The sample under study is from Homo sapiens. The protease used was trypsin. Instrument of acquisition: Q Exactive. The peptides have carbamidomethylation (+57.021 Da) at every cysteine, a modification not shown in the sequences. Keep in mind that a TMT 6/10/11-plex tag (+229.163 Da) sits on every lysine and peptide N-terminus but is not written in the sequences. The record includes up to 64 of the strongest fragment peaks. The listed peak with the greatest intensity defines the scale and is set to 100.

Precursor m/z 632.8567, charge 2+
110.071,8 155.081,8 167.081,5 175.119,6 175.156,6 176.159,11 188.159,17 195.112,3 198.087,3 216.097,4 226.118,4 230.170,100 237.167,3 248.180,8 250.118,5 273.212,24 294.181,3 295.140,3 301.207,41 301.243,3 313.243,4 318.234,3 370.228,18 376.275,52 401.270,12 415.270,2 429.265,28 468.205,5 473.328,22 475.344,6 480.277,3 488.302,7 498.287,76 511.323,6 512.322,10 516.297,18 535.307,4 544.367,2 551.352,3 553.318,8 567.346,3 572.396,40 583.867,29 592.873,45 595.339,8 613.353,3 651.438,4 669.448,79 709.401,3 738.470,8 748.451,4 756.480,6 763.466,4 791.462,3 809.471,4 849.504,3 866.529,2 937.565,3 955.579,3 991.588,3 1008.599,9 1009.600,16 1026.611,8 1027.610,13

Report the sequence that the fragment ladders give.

Precursor record: m/z 632.8567 | charge 2+ | neutral mass 1263.699 Da.

In the y series, reading runs from the C-terminus and begins at water plus a proton (19.018):
y1 376.275: +357.257 = K(+229.16)
y2 475.344: +99.069 = V
y3 572.396: +97.052 = P
y4 669.448: +97.052 = P
MH+ exceeds the last y ion by 595.26, corresponding to an unread stretch

b series, read from the N-terminus, starting from a proton (1.007):
b1 301.207: +300.200 = A with the terminal +229.16
b2 429.265: +128.058 = Q

Across the two ladders, b 429.265 to the complement of y 669.448: 167.00 = S(+79.97)

The assignment is AQS[+79.9663]PPVK, and calculation gives its mass as 1263.699 Da.

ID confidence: 99%
Assignments: 376.28 is y1, 475.34 is y2, 572.40 is y3, 669.45 is y4, 301.21 is b1, 429.27 is b2, 651.44 is y4-H2O, 738.47 is y5-H3PO4, 866.53 is y6-H3PO4, 498.29 is b3-H3PO4, 595.34 is b4-H3PO4, 791.46 is b6-H3PO4, 273.21 is a1, 401.27 is a2, 583.87 is prec-H3PO4^2, 195.11 is internal PP, 294.18 is internal PPV, 230.17 is cleaved tag